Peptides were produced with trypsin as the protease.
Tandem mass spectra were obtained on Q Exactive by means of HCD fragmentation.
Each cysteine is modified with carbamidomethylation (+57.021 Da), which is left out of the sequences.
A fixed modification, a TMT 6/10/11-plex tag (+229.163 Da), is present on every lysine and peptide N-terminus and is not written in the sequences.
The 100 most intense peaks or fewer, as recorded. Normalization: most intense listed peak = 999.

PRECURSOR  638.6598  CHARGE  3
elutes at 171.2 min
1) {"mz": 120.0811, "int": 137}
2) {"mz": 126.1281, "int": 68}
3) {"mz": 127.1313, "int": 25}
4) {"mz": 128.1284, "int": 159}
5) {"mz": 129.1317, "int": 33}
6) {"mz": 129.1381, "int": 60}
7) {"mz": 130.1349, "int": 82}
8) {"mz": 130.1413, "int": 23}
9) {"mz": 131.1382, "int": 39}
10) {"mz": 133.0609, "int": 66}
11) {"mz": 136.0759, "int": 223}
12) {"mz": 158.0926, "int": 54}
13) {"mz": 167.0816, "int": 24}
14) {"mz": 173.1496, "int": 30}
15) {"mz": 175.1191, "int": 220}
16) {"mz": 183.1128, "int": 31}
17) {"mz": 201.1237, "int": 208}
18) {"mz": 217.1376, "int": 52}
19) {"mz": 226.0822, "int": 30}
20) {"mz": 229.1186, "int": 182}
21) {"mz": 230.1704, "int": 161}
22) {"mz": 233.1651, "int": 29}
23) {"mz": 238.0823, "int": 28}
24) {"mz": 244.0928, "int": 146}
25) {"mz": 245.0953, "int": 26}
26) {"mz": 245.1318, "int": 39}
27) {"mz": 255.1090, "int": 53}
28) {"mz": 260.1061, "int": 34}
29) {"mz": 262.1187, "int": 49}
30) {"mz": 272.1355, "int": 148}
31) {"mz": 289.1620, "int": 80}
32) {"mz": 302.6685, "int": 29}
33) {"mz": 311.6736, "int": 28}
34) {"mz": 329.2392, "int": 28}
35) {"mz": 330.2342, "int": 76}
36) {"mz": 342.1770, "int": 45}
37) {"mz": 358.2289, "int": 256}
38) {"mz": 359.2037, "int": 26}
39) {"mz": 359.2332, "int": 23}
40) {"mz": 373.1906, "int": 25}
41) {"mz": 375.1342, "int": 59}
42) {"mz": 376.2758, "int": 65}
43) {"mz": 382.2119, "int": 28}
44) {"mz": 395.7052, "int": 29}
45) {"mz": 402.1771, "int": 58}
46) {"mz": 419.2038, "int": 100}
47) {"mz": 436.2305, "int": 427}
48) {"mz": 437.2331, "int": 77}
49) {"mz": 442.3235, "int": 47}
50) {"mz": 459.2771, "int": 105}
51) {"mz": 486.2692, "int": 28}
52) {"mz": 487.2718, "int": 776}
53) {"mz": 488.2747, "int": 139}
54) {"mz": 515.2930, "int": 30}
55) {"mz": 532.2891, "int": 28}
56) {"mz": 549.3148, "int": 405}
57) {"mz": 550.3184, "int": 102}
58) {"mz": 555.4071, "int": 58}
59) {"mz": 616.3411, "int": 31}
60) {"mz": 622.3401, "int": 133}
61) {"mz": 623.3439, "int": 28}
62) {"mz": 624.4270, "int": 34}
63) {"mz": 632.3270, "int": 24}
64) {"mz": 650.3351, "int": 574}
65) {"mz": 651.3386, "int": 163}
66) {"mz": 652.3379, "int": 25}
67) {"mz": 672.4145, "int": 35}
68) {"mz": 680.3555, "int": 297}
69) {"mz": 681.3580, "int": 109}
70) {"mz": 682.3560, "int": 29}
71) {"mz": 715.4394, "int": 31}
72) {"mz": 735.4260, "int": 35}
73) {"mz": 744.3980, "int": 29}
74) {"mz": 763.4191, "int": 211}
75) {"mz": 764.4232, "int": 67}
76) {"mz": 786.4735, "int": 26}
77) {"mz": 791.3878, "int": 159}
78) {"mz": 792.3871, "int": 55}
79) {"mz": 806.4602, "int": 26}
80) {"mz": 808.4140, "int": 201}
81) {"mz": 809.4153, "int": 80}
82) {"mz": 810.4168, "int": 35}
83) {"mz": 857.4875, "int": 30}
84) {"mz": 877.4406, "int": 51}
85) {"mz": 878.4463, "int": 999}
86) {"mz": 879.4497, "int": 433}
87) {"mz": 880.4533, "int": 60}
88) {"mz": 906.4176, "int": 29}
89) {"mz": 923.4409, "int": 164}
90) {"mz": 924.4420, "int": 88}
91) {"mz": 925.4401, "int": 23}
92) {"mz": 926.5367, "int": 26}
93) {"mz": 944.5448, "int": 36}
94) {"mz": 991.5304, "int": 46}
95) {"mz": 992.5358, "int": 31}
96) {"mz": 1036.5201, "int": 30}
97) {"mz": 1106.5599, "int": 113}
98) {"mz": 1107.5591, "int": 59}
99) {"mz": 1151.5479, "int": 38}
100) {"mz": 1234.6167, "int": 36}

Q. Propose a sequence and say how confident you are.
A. QEYLDIDQMIFNR (prob. 0.99)

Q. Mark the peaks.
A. [(878.4463, "b5"), (487.2718, "b2"), (650.3351, "b3"), (879.4497, "b5 M+1"), (436.2305, "y3"), (549.3148, "y4"), (680.3555, "y5"), (358.2289, "b1"), (136.0759, "immonium Y"), (175.1191, "y1"), (763.4191, "b4"), (201.1237, "internal-LD-CO"), (808.4140, "y6"), (229.1186, "internal-LD"), (923.4409, "y7"), (651.3386, "b3 M+1"), (230.1704, "tag ion"), (791.3878, "y6-NH3"), (128.1284, "reporter ion"), (272.1355, "y2-NH3"), (244.0928, "internal-DQ"), (488.2747, "b2 M+1"), (120.0811, "immonium F"), (622.3401, "a3"), (1106.5599, "b7"), (681.3580, "y5 M+1"), (459.2771, "a2"), (550.3184, "y4 M+1"), (419.2038, "y3-NH3"), (924.4420, "y7 M+1"), (130.1349, "reporter ion"), (289.1620, "y2"), (809.4153, "y6 M+1"), (437.2331, "y3 M+1"), (330.2342, "a1"), (126.1281, "reporter ion"), (764.4232, "b4 M+1"), (129.1381, "reporter ion"), (880.4533, "b5 M+2"), (1107.5591, "b7 M+1"), (375.1342, "internal-DQM"), (792.3871, "y6-NH3 M+1"), (158.0926, "y1-NH3"), (217.1376, "internal-MI-CO"), (262.1187, "internal-FN"), (991.5304, "b6"), (245.1318, "internal-MI"), (131.1382, "reporter ion"), (1151.5479, "y9"), (1234.6167, "b8"), (810.4168, "y6 M+2"), (735.4260, "a4"), (260.1061, "internal-QM"), (129.1317, "reporter ion"), (992.5358, "b6 M+1"), (1036.5201, "y8"), (906.4176, "y7-NH3"), (682.3560, "y5 M+2"), (532.2891, "y4-NH3"), (623.3439, "a3 M+1"), (245.0953, "internal-DQ M+1"), (127.1313, "reporter ion"), (373.1906, "internal-QMI"), (652.3379, "b3 M+2"), (632.3270, "b3-H2O"), (925.4401, "y7 M+2"), (130.1413, "reporter ion"), (359.2332, "b1 M+1")]

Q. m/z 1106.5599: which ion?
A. It is b7 at m/z 1106.5599: the first 7 residues (QEYLDID), charge 1+.

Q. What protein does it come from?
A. Amine oxidase [copper-containing] 3 (AOC3, Q16853), residues 174 to 186.